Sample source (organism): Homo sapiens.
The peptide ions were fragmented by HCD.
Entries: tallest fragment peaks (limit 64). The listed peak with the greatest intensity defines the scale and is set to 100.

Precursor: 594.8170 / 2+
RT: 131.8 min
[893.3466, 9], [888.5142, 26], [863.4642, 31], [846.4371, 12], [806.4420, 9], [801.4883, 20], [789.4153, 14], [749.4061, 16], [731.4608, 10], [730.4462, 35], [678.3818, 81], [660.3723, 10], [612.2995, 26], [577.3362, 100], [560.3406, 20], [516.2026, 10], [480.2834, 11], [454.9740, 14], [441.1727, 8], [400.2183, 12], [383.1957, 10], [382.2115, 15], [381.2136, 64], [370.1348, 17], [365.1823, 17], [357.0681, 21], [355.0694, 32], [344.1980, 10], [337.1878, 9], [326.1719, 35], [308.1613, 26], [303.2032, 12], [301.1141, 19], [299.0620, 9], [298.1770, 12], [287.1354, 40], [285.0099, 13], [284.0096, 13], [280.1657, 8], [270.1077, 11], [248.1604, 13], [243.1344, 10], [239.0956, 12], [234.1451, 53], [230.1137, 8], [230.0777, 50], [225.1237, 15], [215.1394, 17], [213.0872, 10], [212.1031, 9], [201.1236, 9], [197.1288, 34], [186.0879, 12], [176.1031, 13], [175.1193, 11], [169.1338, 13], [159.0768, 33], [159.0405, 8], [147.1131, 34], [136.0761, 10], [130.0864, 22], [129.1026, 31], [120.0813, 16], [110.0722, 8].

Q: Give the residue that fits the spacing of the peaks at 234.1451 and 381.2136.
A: The distance between the peaks is 147.0685, which fits the residue mass of phenylalanine (F), 147.0684.

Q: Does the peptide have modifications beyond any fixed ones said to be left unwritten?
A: Yes - cyclisation to pyroglutamate on the N-terminus.

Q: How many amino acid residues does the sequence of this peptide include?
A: It contains 11 residues.

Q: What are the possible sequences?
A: [Gln->pyro-Glu]-QLTGQTPVFSK [firm, 99%]

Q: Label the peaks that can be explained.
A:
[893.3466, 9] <unknown>, [888.5142, 26] <unknown>, [863.4642, 31] <y8>, [846.4371, 12] <y8-NH3>, [806.4420, 9] <y7>, [801.4883, 20] <unknown>, [789.4153, 14] <y7-NH3>, [749.4061, 16] <unknown>, [731.4608, 10] <unknown>, [730.4462, 35] <unknown>, [678.3818, 81] <y6>, [660.3723, 10] <y6-H2O>, [612.2995, 26] <b6>, [577.3362, 100] <y5>, [560.3406, 20] <unknown>, [516.2026, 10] <unknown>, [480.2834, 11] <y4>, [454.9740, 14] <unknown>, [441.1727, 8] <unknown>, [400.2183, 12] <int LTGQ>, [383.1957, 10] <b4>, [382.2115, 15] <unknown>, [381.2136, 64] <y3>, [370.1348, 17] <unknown>, [365.1823, 17] <b4-H2O>, [357.0681, 21] <unknown>, [355.0694, 32] <unknown>, [344.1980, 10] <int PVF>, [337.1878, 9] <unknown>, [326.1719, 35] <b3>, [308.1613, 26] <b3-H2O>, [303.2032, 12] <unknown>, [301.1141, 19] <unknown>, [299.0620, 9] <unknown>, [298.1770, 12] <a3>, [287.1354, 40] <int TGQ>, [285.0099, 13] <unknown>, [284.0096, 13] <unknown>, [280.1657, 8] <y5-H2O(2+)>, [270.1077, 11] <unknown>, [248.1604, 13] <unknown>, [243.1344, 10] <unknown>, [239.0956, 12] <unknown>, [234.1451, 53] <y2>, [230.1137, 8] <int QT>, [230.0777, 50] <unknown>, [225.1237, 15] <b2>, [215.1394, 17] <int LT>, [213.0872, 10] <unknown>, [212.1031, 9] <int QT-H2O>, [201.1236, 9] <unknown>, [197.1288, 34] <a2>, [186.0879, 12] <int GQ>, [176.1031, 13] <unknown>, [175.1193, 11] <unknown>, [169.1338, 13] <unknown>, [159.0768, 33] <int TG>, [159.0405, 8] <unknown>, [147.1131, 34] <y1>, [136.0761, 10] <unknown>, [130.0864, 22] <y1-NH3>, [129.1026, 31] <y1-H2O>, [120.0813, 16] <imm. F>, [110.0722, 8] <unknown>.

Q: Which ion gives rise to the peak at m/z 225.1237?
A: The ion at m/z 225.1237 is b2, corresponding to the first 2 residues (QL), charge 1+.

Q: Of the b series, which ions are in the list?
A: b2, b3, b4 and b6.

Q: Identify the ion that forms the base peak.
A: mz=577.3362; ion=y5; description=the last 5 residues (PVFSK), charge 1+